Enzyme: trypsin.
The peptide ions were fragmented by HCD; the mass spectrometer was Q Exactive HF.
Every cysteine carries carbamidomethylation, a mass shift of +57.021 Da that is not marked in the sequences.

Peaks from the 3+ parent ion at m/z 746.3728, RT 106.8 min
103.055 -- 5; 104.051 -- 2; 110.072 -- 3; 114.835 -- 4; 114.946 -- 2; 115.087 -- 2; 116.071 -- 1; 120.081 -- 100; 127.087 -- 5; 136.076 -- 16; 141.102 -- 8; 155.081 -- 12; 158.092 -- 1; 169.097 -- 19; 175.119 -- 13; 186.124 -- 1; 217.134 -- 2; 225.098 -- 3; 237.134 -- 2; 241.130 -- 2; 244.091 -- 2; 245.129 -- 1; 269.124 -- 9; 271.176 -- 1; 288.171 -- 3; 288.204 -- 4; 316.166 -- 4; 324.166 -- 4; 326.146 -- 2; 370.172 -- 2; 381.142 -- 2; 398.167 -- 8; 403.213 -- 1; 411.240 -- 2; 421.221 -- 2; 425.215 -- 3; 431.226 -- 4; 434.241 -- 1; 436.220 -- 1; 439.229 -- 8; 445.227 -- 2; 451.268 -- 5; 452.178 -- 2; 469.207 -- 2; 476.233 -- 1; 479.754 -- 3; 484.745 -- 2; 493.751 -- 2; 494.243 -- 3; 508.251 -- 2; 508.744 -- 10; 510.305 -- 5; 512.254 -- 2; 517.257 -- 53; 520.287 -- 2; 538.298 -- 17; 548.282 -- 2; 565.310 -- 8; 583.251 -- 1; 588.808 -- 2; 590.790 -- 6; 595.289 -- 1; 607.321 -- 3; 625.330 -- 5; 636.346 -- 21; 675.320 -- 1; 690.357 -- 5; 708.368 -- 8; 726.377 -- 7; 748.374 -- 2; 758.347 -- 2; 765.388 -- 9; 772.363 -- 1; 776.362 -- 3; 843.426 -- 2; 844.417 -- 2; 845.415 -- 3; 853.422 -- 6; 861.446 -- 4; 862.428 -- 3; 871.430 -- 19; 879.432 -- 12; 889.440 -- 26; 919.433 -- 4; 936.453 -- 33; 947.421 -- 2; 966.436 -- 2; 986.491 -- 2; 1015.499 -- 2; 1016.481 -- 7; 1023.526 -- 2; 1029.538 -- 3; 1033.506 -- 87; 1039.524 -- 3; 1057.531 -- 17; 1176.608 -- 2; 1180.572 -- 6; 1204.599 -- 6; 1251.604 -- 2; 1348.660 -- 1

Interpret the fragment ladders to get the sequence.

From precursor m/z 746.3728 and charge 3+, the neutral mass comes to 2236.097 Da.

y series | from C-terminus | start H2O + H+ (19.018):
y1 175.119: +156.101 = R
y2 288.204: +113.085 = L/I
y3 451.268: +163.064 = Y
y4 565.310: +114.042 = N
y5 636.346: +71.036 = A
y6 765.388: +129.042 = E
y7 879.432: +114.044 = N
y8 936.453: +57.021 = G
y9 1033.506: +97.053 = P
y10 1180.572: +147.066 = F
y11 1251.604: +71.032 = A
y12 1348.660: +97.056 = P
From the final y ion to the whole peptide (MH+): 888.44 = unidentified residues

We read the b series from the N-terminus, starting from a proton (1.007):
b? 439.229: +438.222 = unidentified residues
b? 538.298: +99.069 = V
b? 625.330: +87.032 = S
b? 726.377: +101.047 = T
b? 889.440: +163.063 = Y
b? 986.491: +97.051 = P
b? 1057.531: +71.040 = A
b? 1204.599: +147.068 = F

Combined: (438.222 Da)VSTYPAFPGNEANYLR. These steps give only the mass of each gap. Leu and Ile weigh the same, so both are written L.

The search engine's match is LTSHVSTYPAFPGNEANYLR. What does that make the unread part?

438.222: LTSH, 438.223 by calculation
The peptide's calculated mass is 2236.091 Da.

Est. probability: 99%
Marked peaks:
175.119 → y1 +R
288.204 → y2 +L
451.268 → y3 +Y
565.310 → y4 +N
636.346 → y5 +A
765.388 → y6 +E
879.432 → y7 +N
936.453 → y8 +G
1033.506 → y9 +P
517.257 → y9²⁺
1180.572 → y10 +F
590.790 → y10²⁺
1251.604 → y11 +A
1348.660 → y12 +P
439.229 → b4
538.298 → b5 +V
625.330 → b6 +S
726.377 → b7 +T
889.440 → b8 +Y
445.227 → b8²⁺
986.491 → b9 +P
493.751 → b9²⁺
1057.531 → b10 +A
1204.599 → b11 +F
158.092 → y1-NH3
271.176 → y2-NH3
434.241 → y3-NH3
548.282 → y4-NH3
919.433 → y8-NH3
1015.499 → y9-H2O
1016.481 → y9-NH3
508.251 → y9-H2O²⁺
508.744 → y9-NH3²⁺
421.221 → b4-H2O
520.287 → b5-H2O
607.321 → b6-H2O
708.368 → b7-H2O
871.430 → b8-H2O
436.220 → b8-H2O²⁺
484.745 → b9-H2O²⁺
1039.524 → b10-H2O
510.305 → a5
861.446 → a8
1029.538 → a10
1176.608 → a11
127.087 → internal-PG-CO
141.102 → internal-PA-CO
155.081 → internal-PG
169.097 → internal-PA
217.134 → internal-FP-CO
225.098 → internal-SH
237.134 → internal-HV
244.091 → internal-NE
245.129 → internal-FP
269.124 → internal-PGN
316.166 → internal-PAF
324.166 → internal-SHV
326.146 → internal-TSH
398.167 → internal-PGNE
425.215 → internal-TSHV
469.207 → internal-PGNEA
583.251 → internal-PGNEAN
110.072 → imm H
120.081 → imm F
136.076 → imm Y